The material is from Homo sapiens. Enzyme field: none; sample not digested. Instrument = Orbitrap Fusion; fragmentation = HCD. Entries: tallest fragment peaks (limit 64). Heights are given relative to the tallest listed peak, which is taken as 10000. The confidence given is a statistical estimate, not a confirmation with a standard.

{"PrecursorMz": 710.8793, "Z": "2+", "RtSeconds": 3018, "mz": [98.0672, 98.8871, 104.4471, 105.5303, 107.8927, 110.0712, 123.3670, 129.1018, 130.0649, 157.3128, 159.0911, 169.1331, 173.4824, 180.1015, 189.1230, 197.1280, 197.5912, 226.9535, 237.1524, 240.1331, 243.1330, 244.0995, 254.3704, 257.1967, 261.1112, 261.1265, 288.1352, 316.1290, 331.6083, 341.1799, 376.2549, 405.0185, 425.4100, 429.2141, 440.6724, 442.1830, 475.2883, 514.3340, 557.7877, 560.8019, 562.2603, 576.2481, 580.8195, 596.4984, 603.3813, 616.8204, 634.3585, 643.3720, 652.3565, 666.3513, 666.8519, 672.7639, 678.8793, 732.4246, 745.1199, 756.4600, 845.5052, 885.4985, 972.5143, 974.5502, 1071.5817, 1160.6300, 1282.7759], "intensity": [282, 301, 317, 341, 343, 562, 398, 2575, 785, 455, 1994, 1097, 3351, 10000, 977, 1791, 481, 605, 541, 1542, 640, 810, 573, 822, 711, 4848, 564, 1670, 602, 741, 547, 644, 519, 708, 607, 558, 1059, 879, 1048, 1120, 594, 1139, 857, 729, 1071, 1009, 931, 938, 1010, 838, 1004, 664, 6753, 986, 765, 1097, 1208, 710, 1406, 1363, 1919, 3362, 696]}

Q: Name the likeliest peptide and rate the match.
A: LM[+15.9949]WELEKKSAVA 99%

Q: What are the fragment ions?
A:
189.1230: y(2)
475.2883: y(5)
603.3813: y(6)
732.4246: y(7)
845.5052: y(8)
974.5502: y(9)
1160.6300: y(10)
580.8195: y(10)(2+)
261.1265: b(2)
576.2481: b(4)
616.8204: b(10)(2+)
666.3513: b(11)(2+)
197.1280: b(2)-CH4SO
678.8793: parent-CH4SO(2+)
429.2141: internal-WEL
159.0911: imm(W)
666.8519: b(11)(2+) isotope

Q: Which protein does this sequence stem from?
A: Eukaryotic translation initiation factor 3 subunit H (EIF3H, O15372), residues 214 to 225.

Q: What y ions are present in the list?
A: y2, y5, y6, y7, y8, y9 and y10.

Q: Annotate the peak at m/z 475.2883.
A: What appears at m/z 475.2883 is y(5), namely the last 5 residues (KSAVA), charge 1+.

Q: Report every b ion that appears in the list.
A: b2, b4, b10 and b11.